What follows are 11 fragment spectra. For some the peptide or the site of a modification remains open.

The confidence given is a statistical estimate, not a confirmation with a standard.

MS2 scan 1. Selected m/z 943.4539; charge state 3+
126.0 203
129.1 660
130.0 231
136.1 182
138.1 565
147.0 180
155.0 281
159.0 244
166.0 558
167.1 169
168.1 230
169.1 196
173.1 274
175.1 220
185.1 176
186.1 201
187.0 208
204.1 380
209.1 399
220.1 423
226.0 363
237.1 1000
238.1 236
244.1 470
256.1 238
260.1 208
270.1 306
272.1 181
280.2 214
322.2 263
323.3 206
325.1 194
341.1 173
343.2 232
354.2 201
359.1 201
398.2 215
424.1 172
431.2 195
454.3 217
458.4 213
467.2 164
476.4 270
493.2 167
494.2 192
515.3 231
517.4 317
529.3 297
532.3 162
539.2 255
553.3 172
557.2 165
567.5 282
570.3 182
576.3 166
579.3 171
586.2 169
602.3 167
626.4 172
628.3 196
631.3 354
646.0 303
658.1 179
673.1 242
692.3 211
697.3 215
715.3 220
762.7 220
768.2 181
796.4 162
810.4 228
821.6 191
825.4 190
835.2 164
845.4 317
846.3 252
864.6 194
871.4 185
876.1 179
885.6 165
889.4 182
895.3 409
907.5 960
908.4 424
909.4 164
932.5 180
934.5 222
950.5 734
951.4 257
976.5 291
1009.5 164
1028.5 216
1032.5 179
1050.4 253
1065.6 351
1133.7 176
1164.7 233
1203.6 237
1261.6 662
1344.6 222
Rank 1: VHPGTSITASVTASSLASSS[Phospho]PPSGHSTPK
Confidence: likely
Other candidates: VHPGTSITASVTASSLASS[Phospho]SPPSGHSTPK (long shot); VHPGTSITASVTASSLAS[Phospho]SSPPSGHSTPK (long shot)
Precursor neutral mass: 2827.340 Da
Ions assigned (first sequence): 147.0 -> y1; 244.1 -> y2; 626.4 -> y6; 810.4 -> y8; 907.5 -> y9; 237.1 -> b2; 579.3 -> b6; 692.3 -> b7; 864.6 -> b9; 476.4 -> b10^2+; 1050.4 -> b11; 129.1 -> y1-18; 226.0 -> y2-18; 976.5 -> y10-98; 1032.5 -> b11-18; 209.1 -> a2; 1009.5 -> b22-98^2+ or y21-18^2+; 908.4 -> y9 isotope

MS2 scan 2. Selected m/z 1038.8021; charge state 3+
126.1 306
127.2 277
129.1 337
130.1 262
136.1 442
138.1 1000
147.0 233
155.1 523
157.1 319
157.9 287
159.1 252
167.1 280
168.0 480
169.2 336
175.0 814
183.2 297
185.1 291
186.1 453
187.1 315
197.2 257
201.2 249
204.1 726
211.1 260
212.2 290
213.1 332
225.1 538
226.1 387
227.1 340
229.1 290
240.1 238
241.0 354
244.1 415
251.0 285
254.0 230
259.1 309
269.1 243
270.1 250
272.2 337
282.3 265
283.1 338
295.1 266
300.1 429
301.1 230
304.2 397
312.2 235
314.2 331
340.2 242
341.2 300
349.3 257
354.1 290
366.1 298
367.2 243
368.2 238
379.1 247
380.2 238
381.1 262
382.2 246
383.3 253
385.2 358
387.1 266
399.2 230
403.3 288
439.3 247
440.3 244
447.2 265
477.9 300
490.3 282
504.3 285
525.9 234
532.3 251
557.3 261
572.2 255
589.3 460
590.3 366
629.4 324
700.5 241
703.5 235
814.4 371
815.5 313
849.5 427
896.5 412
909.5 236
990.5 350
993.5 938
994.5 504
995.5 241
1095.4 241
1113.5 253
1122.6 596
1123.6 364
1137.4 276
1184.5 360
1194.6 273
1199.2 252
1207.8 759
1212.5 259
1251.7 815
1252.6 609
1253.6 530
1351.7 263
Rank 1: no reliable match
Precursor neutral mass: 3113.384 Da

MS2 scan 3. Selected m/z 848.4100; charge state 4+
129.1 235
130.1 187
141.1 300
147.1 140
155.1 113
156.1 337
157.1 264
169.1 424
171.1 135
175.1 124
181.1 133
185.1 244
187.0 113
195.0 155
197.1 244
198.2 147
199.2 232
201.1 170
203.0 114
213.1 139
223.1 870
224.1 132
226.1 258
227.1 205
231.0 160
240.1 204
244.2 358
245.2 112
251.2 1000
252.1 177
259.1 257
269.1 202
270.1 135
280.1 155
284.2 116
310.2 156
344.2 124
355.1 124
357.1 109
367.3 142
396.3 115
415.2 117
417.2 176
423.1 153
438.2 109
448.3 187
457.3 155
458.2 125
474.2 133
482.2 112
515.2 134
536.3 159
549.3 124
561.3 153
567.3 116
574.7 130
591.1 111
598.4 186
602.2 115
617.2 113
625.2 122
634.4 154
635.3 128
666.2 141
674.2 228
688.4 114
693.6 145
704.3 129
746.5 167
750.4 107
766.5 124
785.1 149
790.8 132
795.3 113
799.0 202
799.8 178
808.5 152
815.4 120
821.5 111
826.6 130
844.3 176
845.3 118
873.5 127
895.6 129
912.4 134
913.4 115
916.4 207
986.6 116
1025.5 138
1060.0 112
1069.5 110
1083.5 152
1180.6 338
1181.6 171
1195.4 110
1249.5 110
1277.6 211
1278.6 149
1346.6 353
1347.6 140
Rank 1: unidentified
Precursor neutral mass: 3389.611 Da

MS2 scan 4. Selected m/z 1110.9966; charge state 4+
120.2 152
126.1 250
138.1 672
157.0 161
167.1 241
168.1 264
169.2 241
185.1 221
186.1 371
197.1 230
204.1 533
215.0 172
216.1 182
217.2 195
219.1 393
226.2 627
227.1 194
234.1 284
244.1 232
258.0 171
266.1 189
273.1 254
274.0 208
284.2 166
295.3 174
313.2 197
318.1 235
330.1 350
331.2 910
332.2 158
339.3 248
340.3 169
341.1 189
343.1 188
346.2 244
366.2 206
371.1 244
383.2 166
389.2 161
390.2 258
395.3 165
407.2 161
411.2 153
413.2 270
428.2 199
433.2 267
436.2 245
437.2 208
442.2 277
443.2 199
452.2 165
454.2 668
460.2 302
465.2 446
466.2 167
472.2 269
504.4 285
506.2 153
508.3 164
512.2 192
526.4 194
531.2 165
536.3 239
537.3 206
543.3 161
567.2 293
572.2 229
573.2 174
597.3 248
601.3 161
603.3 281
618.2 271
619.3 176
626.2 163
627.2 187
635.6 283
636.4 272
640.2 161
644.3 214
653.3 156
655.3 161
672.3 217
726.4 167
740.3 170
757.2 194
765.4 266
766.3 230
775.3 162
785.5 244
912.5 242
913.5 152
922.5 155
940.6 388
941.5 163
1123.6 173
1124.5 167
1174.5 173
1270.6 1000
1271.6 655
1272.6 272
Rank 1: none found
Precursor neutral mass: 4439.957 Da

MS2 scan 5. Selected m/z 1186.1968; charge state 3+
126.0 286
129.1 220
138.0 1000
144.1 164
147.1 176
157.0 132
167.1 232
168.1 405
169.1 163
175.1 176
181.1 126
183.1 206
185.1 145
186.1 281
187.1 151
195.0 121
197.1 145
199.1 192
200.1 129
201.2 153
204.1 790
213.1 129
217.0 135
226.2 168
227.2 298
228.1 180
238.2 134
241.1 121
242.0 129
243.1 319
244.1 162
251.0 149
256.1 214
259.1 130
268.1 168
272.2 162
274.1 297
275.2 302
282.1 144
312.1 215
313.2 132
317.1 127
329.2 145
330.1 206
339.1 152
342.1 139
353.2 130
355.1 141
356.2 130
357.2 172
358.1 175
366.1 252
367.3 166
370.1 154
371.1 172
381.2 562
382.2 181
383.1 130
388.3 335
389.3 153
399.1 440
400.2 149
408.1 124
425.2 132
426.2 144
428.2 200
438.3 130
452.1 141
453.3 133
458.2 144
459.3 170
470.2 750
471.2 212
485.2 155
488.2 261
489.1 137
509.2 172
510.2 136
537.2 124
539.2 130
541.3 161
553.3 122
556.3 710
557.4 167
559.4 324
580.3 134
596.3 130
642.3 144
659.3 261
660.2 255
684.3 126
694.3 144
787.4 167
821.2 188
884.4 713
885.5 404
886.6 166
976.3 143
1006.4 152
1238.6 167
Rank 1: no confident match
Precursor neutral mass: 3555.569 Da

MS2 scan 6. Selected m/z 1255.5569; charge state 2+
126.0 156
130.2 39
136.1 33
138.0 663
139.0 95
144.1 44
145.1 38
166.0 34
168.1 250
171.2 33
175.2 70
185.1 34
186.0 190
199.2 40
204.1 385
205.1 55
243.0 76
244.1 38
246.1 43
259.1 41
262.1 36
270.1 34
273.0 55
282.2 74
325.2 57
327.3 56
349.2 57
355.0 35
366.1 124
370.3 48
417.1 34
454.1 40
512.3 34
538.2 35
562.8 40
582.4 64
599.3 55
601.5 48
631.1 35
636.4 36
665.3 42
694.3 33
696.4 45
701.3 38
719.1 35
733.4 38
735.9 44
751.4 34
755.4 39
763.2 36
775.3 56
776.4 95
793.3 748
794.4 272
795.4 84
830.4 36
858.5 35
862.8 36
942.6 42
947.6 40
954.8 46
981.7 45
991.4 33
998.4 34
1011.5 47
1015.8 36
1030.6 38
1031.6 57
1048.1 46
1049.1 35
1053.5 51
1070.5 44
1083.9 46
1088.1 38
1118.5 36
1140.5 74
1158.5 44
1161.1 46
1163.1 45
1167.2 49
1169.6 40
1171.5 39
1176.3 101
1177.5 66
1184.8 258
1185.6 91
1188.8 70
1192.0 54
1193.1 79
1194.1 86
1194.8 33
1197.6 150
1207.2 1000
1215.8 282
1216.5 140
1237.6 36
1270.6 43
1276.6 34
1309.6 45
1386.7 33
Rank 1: unknown
Precursor neutral mass: 2509.099 Da

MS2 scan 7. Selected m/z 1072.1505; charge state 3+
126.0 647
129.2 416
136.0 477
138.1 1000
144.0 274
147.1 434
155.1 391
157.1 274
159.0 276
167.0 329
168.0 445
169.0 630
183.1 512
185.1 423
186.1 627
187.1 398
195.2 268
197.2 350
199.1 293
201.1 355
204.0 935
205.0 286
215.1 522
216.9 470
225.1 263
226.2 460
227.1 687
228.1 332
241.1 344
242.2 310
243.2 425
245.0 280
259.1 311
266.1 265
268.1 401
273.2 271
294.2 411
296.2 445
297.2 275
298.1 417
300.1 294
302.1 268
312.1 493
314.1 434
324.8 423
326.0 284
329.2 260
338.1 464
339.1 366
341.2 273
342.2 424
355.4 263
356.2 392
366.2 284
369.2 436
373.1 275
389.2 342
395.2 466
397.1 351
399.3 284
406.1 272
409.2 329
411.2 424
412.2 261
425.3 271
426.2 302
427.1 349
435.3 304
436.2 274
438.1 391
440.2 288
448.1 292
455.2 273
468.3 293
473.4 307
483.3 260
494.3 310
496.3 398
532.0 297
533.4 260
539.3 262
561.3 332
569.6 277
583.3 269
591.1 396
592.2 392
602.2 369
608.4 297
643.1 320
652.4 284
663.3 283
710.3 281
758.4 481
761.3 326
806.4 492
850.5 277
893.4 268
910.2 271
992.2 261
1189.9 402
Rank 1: not identified
Precursor neutral mass: 3213.430 Da

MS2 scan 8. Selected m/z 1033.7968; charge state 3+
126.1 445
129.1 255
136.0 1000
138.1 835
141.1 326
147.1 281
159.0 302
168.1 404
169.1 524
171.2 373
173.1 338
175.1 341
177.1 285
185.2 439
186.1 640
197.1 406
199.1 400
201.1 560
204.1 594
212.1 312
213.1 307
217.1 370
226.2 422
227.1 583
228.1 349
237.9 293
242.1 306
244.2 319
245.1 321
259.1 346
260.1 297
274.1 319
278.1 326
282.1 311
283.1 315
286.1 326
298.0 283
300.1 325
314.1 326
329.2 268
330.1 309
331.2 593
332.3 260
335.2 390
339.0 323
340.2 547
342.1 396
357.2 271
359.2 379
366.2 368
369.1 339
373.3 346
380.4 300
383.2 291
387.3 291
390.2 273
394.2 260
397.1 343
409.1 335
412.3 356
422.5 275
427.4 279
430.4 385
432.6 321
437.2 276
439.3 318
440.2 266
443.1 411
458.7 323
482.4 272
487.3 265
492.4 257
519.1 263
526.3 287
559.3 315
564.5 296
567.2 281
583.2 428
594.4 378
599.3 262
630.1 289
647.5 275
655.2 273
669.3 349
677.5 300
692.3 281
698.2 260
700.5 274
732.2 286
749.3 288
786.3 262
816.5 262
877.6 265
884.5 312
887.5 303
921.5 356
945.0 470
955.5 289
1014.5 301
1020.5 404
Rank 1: not identified
Precursor neutral mass: 3098.369 Da

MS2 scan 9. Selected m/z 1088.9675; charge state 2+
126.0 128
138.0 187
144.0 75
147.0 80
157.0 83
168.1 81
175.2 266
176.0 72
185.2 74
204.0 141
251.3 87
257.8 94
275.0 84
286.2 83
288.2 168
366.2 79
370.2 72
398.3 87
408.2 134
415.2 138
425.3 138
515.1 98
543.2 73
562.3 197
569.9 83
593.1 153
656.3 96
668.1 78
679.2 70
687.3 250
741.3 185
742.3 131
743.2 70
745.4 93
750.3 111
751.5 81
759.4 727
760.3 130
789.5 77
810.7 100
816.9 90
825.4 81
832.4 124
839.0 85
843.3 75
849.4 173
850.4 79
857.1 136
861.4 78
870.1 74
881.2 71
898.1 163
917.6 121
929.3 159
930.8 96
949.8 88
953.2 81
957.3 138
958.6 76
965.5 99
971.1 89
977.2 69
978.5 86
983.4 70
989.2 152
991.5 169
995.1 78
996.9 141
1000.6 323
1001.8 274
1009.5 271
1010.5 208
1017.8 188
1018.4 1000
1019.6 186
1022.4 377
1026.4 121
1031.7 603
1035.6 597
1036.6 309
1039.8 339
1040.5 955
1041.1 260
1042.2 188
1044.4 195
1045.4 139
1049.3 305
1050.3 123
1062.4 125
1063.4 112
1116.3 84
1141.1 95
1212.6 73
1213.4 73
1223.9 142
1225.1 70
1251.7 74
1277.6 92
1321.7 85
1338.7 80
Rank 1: REEQTDTSDGESVT[Phospho]HHIR
Confidence: toss-up
Other candidates: REEQTDTS[Phospho]DGESVTHHIR (long shot); REEQTDT[Phospho]SDGESVTHHIR (long shot)
Precursor neutral mass: 2175.920 Da
Ions assigned (first sequence): 175.2 -> y1; 288.2 -> y2; 425.3 -> y3; 562.3 -> y4; 286.2 -> b2; 415.2 -> b3; 543.2 -> b4; 759.4 -> b6; 1062.4 -> b9; 408.2 -> y3-17; 825.4 -> y6-17; 1212.6 -> y10-18; 1213.4 -> y10-17; 398.3 -> b3-17; 741.3 -> b6-18; 843.3 -> b7-17; 1044.4 -> b9-18; 953.2 -> b17-98^2+; 832.4 -> a7; 929.3 -> y7 or b8-18; 1040.5 -> prec-98^2+; 760.3 -> b6 isotope

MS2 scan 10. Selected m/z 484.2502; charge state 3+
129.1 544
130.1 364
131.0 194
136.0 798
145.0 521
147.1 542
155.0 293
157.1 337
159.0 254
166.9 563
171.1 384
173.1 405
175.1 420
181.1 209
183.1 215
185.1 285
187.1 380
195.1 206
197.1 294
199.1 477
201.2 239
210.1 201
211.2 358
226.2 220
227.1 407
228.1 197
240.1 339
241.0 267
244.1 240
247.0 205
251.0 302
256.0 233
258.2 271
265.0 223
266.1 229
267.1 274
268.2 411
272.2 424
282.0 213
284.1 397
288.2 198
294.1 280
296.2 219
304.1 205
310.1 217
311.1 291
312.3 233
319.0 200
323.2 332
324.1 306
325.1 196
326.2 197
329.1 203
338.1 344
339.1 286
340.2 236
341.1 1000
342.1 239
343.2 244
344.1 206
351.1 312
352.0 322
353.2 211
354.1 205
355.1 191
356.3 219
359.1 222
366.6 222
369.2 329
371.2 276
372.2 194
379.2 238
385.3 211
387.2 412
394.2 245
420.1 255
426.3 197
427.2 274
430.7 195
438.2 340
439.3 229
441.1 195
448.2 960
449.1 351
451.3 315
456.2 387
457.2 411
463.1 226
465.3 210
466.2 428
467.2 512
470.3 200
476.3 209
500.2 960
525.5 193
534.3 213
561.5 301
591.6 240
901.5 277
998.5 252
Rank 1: no reliable match
Precursor neutral mass: 1449.729 Da

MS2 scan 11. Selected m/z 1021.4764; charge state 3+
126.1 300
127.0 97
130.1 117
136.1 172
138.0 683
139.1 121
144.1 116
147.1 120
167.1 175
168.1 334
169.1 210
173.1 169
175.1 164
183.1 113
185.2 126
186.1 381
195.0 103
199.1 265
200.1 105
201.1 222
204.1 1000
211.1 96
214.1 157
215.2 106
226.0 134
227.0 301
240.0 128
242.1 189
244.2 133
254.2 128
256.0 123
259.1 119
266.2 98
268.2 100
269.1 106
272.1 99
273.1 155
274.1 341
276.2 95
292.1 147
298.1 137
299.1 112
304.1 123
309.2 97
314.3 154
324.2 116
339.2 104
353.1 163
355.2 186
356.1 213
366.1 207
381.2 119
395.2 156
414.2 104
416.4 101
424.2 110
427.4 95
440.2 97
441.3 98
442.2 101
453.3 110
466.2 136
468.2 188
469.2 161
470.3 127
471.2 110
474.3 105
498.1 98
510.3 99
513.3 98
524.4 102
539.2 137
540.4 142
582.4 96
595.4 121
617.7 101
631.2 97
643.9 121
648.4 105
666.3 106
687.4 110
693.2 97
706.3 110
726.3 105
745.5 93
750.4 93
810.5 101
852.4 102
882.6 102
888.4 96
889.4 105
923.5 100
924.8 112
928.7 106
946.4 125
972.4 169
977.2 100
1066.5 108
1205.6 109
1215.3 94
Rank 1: unassigned
Precursor neutral mass: 3061.407 Da

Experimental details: The sample material stems from Mus musculus. The measurements were made on Orbitrap Fusion Lumos. Fragment m/z values are accurate only to about 0.5.